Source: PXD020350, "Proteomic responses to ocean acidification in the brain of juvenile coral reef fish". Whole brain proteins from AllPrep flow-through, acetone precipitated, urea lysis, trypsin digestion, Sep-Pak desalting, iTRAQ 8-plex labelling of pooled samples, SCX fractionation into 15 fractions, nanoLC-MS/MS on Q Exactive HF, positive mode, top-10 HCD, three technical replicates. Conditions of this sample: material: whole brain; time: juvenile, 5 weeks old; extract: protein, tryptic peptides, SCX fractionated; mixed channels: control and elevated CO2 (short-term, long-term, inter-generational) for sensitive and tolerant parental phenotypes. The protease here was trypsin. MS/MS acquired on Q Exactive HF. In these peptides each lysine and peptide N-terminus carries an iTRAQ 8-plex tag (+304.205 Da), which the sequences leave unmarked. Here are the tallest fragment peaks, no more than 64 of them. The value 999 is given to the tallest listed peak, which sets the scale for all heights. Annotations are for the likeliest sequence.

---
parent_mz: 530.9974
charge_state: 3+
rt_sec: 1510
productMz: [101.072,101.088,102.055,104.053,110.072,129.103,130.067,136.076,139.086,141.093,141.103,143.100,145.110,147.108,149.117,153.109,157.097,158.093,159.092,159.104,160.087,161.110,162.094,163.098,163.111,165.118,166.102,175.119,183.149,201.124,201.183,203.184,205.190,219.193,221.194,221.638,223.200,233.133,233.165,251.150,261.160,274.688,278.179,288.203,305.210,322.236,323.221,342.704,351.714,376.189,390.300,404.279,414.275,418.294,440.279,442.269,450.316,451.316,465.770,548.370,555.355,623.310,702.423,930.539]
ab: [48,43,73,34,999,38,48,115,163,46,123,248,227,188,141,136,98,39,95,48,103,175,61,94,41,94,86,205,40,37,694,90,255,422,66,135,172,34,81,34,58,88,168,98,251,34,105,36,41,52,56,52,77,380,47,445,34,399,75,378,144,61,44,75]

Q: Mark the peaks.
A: 110.072 [imm(H)] | 221.638 [b1^2] | 274.688 [y2^2] | 278.179 [b2^2] | 305.210 [cleaved tag] | 342.704 [b3-H2O^2] | 351.714 [b3^2] | 376.189 [int FLD] | 414.275 [a1] | 442.269 [b1] | 451.316 [y1] | 465.770 [b5^2] | 548.370 [y2] | 555.355 [b2] | 702.423 [b3] | 930.539 [b5]

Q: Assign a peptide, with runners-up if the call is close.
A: HLFLDLPK (0.99)

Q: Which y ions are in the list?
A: y1 and y2.

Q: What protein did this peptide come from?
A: Methionine--tRNA ligase, cytoplasmic (A0A3Q1FMW9), residues 451 to 458 (shared; other genes: 1).

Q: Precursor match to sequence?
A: The computed m/z is 530.9991; the error is therefore -3.2 ppm.

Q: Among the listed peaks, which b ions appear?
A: b1, b2, b3 and b5.